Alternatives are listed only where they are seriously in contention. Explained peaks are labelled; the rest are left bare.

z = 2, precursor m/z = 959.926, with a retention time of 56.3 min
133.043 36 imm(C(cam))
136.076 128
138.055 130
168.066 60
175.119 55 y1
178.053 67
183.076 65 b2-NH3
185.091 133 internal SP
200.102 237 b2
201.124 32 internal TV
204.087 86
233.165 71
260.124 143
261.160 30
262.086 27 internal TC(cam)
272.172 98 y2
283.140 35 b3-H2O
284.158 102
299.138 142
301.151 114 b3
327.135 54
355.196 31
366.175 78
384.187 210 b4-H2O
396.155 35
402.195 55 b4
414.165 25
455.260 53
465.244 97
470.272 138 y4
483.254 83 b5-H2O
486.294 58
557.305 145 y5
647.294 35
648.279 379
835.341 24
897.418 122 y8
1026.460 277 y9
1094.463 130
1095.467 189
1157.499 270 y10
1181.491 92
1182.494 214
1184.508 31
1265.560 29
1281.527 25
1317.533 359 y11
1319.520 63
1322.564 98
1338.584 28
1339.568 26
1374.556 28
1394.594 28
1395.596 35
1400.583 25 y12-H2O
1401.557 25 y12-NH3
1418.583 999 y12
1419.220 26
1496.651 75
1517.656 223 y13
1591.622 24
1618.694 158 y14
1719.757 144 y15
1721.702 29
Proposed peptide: AQTTVTC(cam)MEN(-nh3)GWSPTPR
Estimated probability: 0.70
Could also be: none of these (0.30)

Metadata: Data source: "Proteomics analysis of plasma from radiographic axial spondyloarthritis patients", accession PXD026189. In terms of species, the sample is from Homo sapiens. Conditions of this sample: material: depleted plasma; treatment: adalimumab; clinical group: axial spondyloarthritis, non-responder. For digestion, trypsin was used. Data were collected on Q Exactive HF.